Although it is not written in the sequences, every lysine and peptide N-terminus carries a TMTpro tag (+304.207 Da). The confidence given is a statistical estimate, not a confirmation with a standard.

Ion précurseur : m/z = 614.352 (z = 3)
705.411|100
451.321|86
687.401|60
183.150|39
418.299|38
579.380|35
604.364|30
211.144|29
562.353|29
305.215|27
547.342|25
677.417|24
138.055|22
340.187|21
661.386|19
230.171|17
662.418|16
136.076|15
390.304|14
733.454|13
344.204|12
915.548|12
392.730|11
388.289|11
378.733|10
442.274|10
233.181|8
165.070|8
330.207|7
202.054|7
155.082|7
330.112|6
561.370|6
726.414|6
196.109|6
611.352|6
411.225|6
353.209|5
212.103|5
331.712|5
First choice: IEGTPLEAM[+15.9949]QK - near certain
Modified residues: oxidation on M9
Formula: C68[13C]14H139N15[15N]4O25S
Theoretical neutral mass: 1840.0261 Da
Matched intensity: 76%
Bonds covered: 8 of 10
Order not shown by the fragments: P5-L6, E7-A8
Peak identities: y1 = 451.321, y2 = 579.380, y3 = 726.414, b1 = 418.299, b2 = 547.342, b3 = 604.364, b4 = 705.411, b6 = 915.548, y2-H2O = 561.370, y2-NH3 = 562.353, y3-CH4SO = 662.418, y4-CH4SO = 733.454, b4-H2O = 687.401, a1 = 390.304, a4 = 677.417, int(PL-CO) = 183.150, int(PL) = 211.144, int(PLE) = 340.187, int(PLEA) = 411.225, cleaved tag = 305.215

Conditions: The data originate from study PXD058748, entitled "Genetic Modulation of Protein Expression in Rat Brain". The sample material stems from Rattus norvegicus. Brain proteomes of two parental rat strains and 29 HXB/BXH recombinant inbred strains were profiled by TMT-based proteomics to map genetic regulation of protein expression. Runs are fractions of pooled TMT-labelled samples, so individual strains are mixed within each run. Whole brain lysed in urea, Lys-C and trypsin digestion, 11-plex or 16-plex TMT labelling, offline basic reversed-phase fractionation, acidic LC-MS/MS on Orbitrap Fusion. The sample: material: whole brain. Proteolysis was carried out with trypsin. MS/MS on Orbitrap Fusion, fragmentation by HCD.